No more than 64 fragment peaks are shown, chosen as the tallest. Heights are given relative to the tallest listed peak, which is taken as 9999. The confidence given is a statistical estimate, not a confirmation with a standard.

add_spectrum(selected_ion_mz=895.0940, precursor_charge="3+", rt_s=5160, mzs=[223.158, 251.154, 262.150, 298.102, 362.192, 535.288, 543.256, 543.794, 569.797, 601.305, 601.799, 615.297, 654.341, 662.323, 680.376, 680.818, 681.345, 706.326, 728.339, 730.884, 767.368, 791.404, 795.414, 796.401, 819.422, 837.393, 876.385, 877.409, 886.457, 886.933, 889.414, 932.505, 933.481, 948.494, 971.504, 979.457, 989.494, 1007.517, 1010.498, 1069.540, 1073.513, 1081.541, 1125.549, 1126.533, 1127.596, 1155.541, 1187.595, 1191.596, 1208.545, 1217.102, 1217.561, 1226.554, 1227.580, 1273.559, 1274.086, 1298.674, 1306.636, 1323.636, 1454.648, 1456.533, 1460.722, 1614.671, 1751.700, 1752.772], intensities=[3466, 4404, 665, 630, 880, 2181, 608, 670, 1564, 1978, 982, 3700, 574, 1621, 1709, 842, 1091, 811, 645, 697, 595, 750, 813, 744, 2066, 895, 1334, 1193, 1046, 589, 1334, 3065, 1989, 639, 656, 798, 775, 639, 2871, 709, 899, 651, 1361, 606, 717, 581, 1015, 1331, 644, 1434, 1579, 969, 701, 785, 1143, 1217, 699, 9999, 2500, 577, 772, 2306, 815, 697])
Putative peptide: HLEYYLLHC[+57.0215]MPTDSQDSLFASR (99%)
Modifications: carbamidomethylation on C9
Formula: C118H175N31O37S2
Bonds covered: 13 of 21
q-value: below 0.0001
Source protein: Nuclear pore complex protein Nup205 (NUP205, Q92621)
Position in protein: 1907-1928
Taxon: Homo sapiens
Ions assigned:
262.150: y2
680.376: y6
795.414: y7
1010.498: y9
1226.554: y11
1323.636: y12
662.323: y12++
1454.648: y13
1614.671: y14
876.385: y15++
251.154: b2
543.256: b4
706.326: b5
819.422: b6
932.505: b7
1069.540: b8
535.288: b8++
615.297: b9++
680.818: b10++
837.393: b13++
1208.545: y11-H2O
223.158: a2
889.414: precursor-NH3+++
298.102: internal HC[+57.0215]

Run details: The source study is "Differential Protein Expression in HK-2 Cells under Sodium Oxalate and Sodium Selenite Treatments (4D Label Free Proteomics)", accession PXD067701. The origin of the sample is Homo sapiens. Conditions of this sample: strain: HK-2; material: cells. Protein digestion was performed with trypsin. Spectra were acquired by HCD fragmentation; the instrument was Q Exactive.